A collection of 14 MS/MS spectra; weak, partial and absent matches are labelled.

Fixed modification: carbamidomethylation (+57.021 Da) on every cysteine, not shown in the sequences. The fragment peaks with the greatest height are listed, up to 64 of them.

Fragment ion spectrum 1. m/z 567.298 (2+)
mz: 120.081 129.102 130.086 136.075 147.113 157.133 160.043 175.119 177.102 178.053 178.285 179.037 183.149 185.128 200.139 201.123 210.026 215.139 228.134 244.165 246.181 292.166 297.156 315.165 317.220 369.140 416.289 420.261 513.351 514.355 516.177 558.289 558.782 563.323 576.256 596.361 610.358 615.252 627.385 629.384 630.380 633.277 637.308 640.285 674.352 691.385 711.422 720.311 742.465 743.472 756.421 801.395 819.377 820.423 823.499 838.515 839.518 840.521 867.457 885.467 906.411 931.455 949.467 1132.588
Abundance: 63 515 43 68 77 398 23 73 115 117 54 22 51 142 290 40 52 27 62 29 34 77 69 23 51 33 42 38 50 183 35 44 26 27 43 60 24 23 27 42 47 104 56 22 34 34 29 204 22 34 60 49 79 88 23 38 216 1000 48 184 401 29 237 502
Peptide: AIEEQM(ox)VAVK
Certainty: 99%
Other candidates: -
Cleavages seen: 8 of 9
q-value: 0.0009
Residues whose order the peaks leave open: A1-I2
Ions assigned:
ion	m/z
y1 +K	147.11
y2 +V	246.18
y3 +A	317.22
y4 +V	416.29
y5 +M(ox)	563.32
y6 +Q	691.39
y7 +E	820.42
y8 +E	949.47
b2 +AI	185.13
y1-H2O	129.10
y1-NH3	130.09
y6-CH4SO	627.39
y6-NH3	674.35
y7-CH4SO	756.42
y8-CH4SO	885.47
y8-H2O	931.46
a2	157.13
parent-H2O++	558.29
parent-NH3++	558.78

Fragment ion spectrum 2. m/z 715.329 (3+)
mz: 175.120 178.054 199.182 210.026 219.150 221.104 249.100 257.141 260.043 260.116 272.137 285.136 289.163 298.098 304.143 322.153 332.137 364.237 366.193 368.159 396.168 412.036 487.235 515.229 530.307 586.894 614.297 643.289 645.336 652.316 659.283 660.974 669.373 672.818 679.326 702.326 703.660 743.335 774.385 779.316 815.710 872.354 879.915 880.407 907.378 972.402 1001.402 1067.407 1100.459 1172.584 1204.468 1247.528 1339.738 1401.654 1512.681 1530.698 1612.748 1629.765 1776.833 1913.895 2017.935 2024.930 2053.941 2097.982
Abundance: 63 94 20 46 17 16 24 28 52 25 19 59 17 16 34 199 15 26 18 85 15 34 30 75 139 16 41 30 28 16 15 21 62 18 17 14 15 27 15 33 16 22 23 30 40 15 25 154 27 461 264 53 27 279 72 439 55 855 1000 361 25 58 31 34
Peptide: no peptide assigned

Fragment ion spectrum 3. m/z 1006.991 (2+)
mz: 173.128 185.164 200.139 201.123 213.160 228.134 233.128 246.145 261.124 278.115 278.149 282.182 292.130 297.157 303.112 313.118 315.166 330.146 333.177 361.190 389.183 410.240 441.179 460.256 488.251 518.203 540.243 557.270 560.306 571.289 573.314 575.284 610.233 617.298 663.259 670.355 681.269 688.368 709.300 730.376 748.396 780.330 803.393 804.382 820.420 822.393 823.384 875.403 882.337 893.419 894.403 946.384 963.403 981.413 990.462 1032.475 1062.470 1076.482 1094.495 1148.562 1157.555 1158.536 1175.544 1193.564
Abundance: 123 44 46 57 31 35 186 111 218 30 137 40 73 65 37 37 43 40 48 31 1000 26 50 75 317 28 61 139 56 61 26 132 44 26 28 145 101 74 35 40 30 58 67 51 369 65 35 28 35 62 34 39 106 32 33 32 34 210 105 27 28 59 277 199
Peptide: unidentified

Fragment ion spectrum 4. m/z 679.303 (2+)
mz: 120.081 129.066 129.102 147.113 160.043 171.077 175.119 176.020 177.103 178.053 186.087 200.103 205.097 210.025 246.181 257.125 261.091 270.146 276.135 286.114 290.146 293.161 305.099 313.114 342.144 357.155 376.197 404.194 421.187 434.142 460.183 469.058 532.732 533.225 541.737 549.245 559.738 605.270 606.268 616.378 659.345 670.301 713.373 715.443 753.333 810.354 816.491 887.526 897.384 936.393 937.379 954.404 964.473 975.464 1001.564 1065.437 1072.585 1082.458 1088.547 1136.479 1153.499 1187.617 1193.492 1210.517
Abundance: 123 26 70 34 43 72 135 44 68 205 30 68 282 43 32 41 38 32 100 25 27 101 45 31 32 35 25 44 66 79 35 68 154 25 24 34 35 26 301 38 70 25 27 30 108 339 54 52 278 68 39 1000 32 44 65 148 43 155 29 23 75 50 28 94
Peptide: no peptide assigned

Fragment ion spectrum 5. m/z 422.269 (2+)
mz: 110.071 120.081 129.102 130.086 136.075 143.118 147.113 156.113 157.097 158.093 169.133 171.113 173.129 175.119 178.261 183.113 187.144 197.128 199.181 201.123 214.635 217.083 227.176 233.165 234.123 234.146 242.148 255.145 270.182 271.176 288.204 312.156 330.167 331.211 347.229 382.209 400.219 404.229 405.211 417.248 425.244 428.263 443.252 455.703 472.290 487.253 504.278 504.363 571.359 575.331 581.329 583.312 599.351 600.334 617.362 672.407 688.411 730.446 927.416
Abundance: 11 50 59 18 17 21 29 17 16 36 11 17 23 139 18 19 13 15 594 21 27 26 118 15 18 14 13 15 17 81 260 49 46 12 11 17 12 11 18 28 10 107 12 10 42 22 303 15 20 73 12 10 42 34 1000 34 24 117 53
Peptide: LIISELR
Certainty: 30%
Other candidates: LLLSELR [30%]; IILSELR [30%]
I/L variants: identical fragment masses.
Ions assigned (first sequence):
ion	m/z
y1 +R	175.12
y2 +L	288.20
y3 +E	417.25
y4 +S	504.28
y5 +I	617.36
y6 +I	730.45
b2 +LI	227.18
y1-NH3	158.09
y2-NH3	271.18
y3-NH3	400.22
y4-NH3	487.25
y5-H2O	599.35
y5-NH3	600.33
a2	199.18
IS-CO internal	173.13
IS-H2O internal	183.11
IS internal	201.12
SE internal	217.08
ISE-H2O internal	312.16
ISE internal	330.17
IISE internal	443.25

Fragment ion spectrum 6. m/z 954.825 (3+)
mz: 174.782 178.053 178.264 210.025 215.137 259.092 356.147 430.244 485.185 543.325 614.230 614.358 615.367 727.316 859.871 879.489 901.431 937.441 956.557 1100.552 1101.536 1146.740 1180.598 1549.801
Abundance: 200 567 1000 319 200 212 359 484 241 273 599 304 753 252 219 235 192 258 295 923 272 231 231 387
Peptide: none found

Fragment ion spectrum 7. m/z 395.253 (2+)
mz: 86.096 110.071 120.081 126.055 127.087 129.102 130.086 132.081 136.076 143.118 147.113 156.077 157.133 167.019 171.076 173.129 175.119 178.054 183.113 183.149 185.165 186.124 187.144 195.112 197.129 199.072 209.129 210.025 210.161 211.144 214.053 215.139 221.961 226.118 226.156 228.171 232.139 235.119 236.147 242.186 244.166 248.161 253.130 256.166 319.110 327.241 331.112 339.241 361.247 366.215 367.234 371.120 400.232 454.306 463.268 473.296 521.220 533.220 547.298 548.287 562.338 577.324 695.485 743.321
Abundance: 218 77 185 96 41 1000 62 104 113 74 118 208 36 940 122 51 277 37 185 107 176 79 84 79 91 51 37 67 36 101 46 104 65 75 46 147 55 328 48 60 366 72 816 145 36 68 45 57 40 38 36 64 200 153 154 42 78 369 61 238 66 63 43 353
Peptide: unassigned

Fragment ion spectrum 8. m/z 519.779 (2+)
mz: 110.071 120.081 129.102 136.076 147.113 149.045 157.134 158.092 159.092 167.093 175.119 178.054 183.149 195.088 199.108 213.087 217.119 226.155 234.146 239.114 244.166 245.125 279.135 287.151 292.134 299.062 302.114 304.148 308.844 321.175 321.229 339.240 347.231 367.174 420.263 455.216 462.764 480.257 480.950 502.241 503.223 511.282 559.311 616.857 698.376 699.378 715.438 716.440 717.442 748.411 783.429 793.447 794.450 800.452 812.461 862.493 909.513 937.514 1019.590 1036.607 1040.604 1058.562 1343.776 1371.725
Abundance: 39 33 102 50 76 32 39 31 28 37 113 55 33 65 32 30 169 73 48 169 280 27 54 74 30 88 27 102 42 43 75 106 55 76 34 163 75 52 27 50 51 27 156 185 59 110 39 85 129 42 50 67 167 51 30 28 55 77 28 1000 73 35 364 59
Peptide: unknown

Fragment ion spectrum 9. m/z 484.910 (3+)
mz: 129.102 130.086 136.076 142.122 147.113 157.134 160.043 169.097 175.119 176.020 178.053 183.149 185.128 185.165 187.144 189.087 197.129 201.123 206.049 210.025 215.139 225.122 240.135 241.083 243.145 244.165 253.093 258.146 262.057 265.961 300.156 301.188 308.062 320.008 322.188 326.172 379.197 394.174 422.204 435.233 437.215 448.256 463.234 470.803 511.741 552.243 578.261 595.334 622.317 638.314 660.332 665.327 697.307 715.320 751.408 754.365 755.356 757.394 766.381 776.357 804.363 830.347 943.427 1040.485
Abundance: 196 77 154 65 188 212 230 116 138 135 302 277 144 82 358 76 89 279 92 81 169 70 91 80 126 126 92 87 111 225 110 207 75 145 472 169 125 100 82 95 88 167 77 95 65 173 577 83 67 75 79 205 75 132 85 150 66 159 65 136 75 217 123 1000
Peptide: IADIPIDHPSCSK
Certainty: 99%
Other candidates: -
Cleavages seen: 9 of 12
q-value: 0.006
Residues whose order the peaks leave open: I1-A2, P9-S10, C11-S12
Ions assigned:
ion	m/z
y1 +K	147.11
y3 +CS	394.17
y5 +PS	578.26
y6 +H	715.32
y7 +D	830.35
y8 +I	943.43
y9 +P	1040.49
b2 +IA	185.13
b3 +D	300.16
y1-H2O	129.10
y1-NH3	130.09
y6-H2O	697.31
y9-H2O++	511.74
a2	157.13
DIP internal	326.17
PIDH internal	463.23

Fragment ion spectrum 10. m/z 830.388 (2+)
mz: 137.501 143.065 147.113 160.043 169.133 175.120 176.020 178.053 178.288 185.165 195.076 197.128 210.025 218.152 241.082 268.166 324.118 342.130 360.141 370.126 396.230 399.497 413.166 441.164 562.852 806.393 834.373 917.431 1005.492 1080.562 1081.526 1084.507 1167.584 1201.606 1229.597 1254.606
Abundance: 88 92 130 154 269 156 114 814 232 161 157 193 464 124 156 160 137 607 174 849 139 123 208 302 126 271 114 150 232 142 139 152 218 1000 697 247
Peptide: not identified

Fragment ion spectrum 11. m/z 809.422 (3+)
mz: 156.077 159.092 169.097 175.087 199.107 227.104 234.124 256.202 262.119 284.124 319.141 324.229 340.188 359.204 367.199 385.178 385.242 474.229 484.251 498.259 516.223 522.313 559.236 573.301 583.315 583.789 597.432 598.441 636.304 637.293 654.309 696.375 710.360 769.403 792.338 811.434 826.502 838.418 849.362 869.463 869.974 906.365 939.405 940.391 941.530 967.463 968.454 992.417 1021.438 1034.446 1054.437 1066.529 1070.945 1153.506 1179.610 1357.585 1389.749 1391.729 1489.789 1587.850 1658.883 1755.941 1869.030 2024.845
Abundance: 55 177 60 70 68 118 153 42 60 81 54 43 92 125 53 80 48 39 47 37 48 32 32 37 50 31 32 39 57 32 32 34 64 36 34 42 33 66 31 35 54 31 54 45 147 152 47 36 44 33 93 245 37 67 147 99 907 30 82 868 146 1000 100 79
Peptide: no peptide assigned

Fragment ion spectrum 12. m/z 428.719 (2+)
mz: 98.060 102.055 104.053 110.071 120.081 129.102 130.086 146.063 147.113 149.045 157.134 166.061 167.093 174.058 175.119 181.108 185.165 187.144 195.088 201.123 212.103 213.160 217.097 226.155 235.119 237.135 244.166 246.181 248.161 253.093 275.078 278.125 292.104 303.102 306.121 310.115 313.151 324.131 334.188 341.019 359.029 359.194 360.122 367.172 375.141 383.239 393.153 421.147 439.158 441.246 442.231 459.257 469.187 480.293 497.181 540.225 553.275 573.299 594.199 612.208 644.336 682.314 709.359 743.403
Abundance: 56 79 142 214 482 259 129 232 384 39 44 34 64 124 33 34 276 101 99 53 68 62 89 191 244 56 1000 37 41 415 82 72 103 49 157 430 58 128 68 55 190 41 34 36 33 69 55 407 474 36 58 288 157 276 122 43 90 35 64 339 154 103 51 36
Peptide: FNDPHVK
Certainty: 75%
Other candidates: anything else [25%]
Ions assigned:
ion	m/z
y1 +K	147.11
y2 +V	246.18
y3 +H	383.24
y4 +P	480.29
y6 +ND	709.36
y1-H2O	129.10
y1-NH3	130.09
b3-NH3	360.12
immonium H	110.07
immonium F	120.08

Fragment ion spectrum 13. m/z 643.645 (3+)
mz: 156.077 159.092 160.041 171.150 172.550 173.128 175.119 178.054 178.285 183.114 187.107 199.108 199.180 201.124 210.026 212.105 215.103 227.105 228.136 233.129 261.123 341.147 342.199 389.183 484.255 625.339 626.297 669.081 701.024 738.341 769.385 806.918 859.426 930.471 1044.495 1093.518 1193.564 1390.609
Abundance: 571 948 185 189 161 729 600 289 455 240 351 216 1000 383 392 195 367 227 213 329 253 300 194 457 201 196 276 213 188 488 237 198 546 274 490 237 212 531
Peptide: not identified

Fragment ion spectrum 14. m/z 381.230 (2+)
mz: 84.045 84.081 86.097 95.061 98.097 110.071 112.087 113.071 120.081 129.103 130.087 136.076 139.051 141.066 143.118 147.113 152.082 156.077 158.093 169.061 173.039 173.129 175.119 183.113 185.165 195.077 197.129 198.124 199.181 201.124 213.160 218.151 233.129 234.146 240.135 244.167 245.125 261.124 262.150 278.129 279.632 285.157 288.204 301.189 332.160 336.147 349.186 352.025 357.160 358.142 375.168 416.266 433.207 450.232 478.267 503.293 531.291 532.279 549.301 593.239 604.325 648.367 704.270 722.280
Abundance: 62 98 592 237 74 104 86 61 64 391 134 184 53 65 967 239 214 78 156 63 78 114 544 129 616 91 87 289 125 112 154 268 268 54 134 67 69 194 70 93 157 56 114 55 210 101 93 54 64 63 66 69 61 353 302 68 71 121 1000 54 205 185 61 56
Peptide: LVVTSSR
Certainty: 98%
Other candidates: -
Cleavages seen: 6 of 6
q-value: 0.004
Residues whose order the peaks leave open: none
Ions assigned:
ion	m/z
y1 +R	175.12
y2 +S	262.15
y3 +S	349.19
y4 +T	450.23
y5 +V	549.30
y6 +V	648.37
b2 +LV	213.16
y1-NH3	158.09
y2-NH3	245.13
y3-NH3	332.16
y4-NH3	433.21
y5-H2O	531.29
y5-NH3	532.28
a2	185.17
immonium L/I	86.10
immonium R-NH3	112.09

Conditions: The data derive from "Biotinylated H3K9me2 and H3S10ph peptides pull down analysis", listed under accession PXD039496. Sampled organism(s): Mus musculus. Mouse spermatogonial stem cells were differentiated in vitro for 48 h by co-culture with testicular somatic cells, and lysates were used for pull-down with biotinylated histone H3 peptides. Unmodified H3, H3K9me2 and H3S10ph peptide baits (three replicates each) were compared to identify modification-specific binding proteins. The peptides result from digestion with trypsin. The spectra were recorded on Orbitrap Fusion Lumos. The software merged each recognised isotope cluster into one peak at charge 1.